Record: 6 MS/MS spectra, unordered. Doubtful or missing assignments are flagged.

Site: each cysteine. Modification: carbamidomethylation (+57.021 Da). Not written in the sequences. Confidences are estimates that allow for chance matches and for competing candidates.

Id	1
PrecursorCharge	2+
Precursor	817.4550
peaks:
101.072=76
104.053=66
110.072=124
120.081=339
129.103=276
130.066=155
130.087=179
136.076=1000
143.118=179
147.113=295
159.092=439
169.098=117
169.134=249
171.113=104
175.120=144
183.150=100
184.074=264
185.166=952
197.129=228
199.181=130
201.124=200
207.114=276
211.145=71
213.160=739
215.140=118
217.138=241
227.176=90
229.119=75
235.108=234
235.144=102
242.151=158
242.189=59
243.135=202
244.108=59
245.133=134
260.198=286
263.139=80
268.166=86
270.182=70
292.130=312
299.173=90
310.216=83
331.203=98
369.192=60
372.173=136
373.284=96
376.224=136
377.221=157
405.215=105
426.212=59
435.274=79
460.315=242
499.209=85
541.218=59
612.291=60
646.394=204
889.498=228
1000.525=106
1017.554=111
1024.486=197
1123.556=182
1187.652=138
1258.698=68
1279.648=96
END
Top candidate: IVYAGLQGWWSILK
Confidence: near certain, 99%
Could also be: none in contention
Formula: C81H120N18O18
Error: -4.5 ppm
Intensity explained: 65%
Bonds covered: 10 of 13
Protein's organism: Neurospora crassa
Observed mass: 1632.895 Da
Annotation:
- y1, 147.113
- y2, 260.198
- y3, 373.284
- y4, 460.315
- y5, 646.394
- y7, 889.498
- y8, 1017.554
- y10, 1187.652
- y11, 1258.698
- b2, 213.160
- b3, 376.224
- y1-H2O, 129.103
- y1-NH3, 130.087
- y2-H2O, 242.189
- y8-NH3, 1000.525
- a2, 185.166
- internal GL-CO, 143.118
- internal GL, 171.113
- internal IL-CO, 199.181
- internal SI, 201.124
- internal YA-CO, 207.114
- internal IL, 227.176
- internal YA, 235.108
- internal VY-CO, 235.144
- internal LQ, 242.151
- internal GW, 244.108
- internal VY, 263.139
- internal YAG, 292.130
- internal GLQ, 299.173
- internal YAGL, 405.215
- Imm-Q, 101.072
- Imm-Y, 136.076
- Imm-W, 159.092

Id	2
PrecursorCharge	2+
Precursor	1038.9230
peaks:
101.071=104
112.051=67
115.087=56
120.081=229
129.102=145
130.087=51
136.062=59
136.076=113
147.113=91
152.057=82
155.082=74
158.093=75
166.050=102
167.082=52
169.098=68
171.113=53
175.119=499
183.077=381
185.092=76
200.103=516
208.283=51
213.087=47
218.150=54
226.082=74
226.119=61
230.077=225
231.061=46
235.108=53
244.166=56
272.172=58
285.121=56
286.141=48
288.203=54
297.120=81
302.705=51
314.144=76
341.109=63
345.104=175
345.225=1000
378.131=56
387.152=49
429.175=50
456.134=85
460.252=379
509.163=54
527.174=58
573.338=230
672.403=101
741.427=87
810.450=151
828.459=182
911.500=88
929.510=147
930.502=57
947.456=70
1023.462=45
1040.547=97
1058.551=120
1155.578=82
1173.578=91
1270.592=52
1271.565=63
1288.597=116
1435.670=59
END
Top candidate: AQNDDFDDETSS(+79.97)VIDGLR
Confidence: likely, 80%
Could also be: AQNDDFDDETS(+79.97)SVIDGLR, long shot, 15%
Protein's organism: Neurospora crassa
Observed mass: 2075.831 Da
Annotation for the leading candidate:
- y1, 175.119
- y2, 288.203
- y3, 345.225
- y4, 460.252
- y5, 573.338
- y6, 672.403
- y11, 1271.565
- b2, 200.103
- b3, 314.144
- b4, 429.175
- y1-NH3, 158.093
- y7-H3PO4, 741.427
- y8-H3PO4, 828.459
- y9-H3PO4, 929.510
- y10-H3PO4, 1058.551
- y11-H3PO4, 1173.578
- y12-H3PO4, 1288.597
- y13-H3PO4, 1435.670
- b2-NH3, 183.077
- b3-NH3, 297.120
- b5-NH3, 527.174
- internal GL, 171.113
- internal ND, 230.077
- internal DD, 231.061
- internal IDG, 286.141
- internal NDD, 345.104
- internal DDF, 378.131
- Imm-Q, 101.071
- Imm-F, 120.081

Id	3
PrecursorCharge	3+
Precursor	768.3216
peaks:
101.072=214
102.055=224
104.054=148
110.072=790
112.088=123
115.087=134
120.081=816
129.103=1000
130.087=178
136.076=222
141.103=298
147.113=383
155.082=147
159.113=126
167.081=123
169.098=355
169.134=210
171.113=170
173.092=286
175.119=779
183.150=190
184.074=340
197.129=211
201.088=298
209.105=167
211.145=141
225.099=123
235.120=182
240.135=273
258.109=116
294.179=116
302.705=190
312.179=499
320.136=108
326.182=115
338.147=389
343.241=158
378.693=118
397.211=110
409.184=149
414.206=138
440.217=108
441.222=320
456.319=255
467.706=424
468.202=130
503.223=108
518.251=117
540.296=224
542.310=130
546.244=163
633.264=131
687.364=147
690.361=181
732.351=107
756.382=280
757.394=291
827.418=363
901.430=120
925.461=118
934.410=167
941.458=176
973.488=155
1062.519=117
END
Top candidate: AEHAHSVSDAGSDNAS(+79.97)FVEHR
Confidence: near certain, 99%
Could also be: none in contention
Formula: C91H136N31O38P
Error: +1.3 ppm
Intensity explained: 50%
Bonds covered: 12 of 20
Protein's organism: Neurospora crassa
Observed mass: 2301.943 Da
Annotation:
- y1, 175.119
- y2, 312.179
- y3, 441.222
- y4, 540.296
- y5, 687.364
- b2, 201.088
- b3, 338.147
- b4, 409.184
- b5, 546.244
- b7, 732.351
- b9, 934.410
- b9^2, 467.706
- b10^2, 503.223
- y6-H3PO4, 756.382
- y6-H3PO4^2, 378.693
- y7-H3PO4, 827.418
- y7-H3PO4^2, 414.206
- y8-H3PO4, 941.458
- b3-H2O, 320.136
- a2, 173.092
- a5, 518.251
- internal HA, 209.105
- internal HS, 225.099
- Imm-E, 102.055
- Imm-H, 110.072
- Imm-R-NH3, 112.088
- Imm-F, 120.081

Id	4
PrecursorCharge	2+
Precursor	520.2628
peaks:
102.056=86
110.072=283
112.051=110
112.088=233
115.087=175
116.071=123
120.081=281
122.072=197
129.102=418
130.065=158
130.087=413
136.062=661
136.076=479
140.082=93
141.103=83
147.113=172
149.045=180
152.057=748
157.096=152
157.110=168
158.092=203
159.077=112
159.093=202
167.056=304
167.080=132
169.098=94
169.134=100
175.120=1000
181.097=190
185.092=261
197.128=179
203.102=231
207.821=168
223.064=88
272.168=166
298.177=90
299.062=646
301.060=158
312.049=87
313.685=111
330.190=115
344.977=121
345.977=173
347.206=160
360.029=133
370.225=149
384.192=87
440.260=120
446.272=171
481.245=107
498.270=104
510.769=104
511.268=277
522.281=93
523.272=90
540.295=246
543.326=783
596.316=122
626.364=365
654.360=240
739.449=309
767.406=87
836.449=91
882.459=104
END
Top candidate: TTLT(+79.97)PVATR
Confidence: near certain, 99%
Could also be: none in contention
Formula: C41H75N12O17P
Error: -0.0 ppm
Intensity explained: 31%
Bonds covered: 5 of 8
Protein's organism: Neurospora crassa
Observed mass: 1038.511 Da
Annotation:
- y1, 175.120
- y3, 347.206
- y4, 446.272
- y5, 543.326
- y5^2, 272.168
- b2, 203.102
- y1-H2O, 157.110
- y1-NH3, 158.092
- y6-H3PO4, 626.364
- y6-H3PO4^2, 313.685
- y7-H3PO4, 739.449
- y7-H3PO4^2, 370.225
- b2-H2O, 185.092
- b3-H2O, 298.177
- Imm-R-NH3, 112.088

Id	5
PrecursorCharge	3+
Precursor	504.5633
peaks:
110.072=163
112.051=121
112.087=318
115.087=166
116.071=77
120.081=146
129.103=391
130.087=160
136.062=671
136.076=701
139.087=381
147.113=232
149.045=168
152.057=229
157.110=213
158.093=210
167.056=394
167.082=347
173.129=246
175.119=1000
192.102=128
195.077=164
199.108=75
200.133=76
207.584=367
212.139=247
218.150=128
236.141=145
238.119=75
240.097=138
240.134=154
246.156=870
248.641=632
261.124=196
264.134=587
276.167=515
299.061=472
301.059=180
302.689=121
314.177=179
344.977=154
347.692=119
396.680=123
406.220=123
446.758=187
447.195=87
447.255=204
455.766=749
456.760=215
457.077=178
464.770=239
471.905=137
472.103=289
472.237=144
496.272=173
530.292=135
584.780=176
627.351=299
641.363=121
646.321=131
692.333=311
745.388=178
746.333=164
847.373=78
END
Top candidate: RRNS(+79.97)PEPFSDAR
Confidence: very likely, 90%
Could also be: none in contention
Formula: C59H95N22O23P
Error: +0.2 ppm
Intensity explained: 26%
Bonds covered: 4 of 11
Protein's organism: Neurospora crassa
Observed mass: 1510.668 Da
Annotation:
- y1, 175.119
- y2, 246.156
- y6, 692.333
- b2^2, 157.110
- y1-NH3, 158.093
- b4-H3PO4, 496.272
- b4-H3PO4^2, 248.641
- b10-H3PO4^2, 584.780
- precursor-H3PO4^3, 471.905
- Imm-R-NH3, 112.087
- Imm-F, 120.081
- precursor-H3PO4^3 iso1, 472.237

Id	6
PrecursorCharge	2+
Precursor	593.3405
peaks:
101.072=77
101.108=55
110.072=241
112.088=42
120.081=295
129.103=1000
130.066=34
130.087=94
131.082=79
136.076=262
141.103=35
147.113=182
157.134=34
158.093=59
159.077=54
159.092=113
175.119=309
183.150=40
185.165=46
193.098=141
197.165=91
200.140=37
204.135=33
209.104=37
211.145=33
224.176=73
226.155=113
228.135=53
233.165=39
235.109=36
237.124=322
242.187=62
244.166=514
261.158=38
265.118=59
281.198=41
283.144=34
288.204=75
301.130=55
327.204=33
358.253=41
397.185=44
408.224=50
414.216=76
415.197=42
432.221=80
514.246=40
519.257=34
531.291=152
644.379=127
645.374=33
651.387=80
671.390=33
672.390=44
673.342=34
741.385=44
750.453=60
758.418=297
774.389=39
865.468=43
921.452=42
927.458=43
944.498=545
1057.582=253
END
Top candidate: KLWNLVQER
Confidence: near certain, 99%
Could also be: none in contention
Formula: C54H88N16O14
Error: -0.1 ppm
Intensity explained: 34%
Bonds covered: 7 of 8
Protein's organism: Neurospora crassa
Observed mass: 1184.666 Da
Annotation:
- y1, 175.119
- y3, 432.221
- y4, 531.291
- y5, 644.379
- y6, 758.418
- y7, 944.498
- y8, 1057.582
- b2, 242.187
- y1-NH3, 158.093
- y3-NH3, 415.197
- y6-NH3, 741.385
- b2-H2O, 224.176
- a1, 101.108
- internal NLV, 327.204
- internal LWN, 414.216
- Imm-Q, 101.072
- Imm-R-NH3, 112.088
- Imm-W, 159.092

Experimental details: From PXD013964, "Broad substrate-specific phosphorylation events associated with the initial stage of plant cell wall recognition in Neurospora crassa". Derived from Neurospora crassa. The digestion used trypsin. Instrument used: Q Exactive.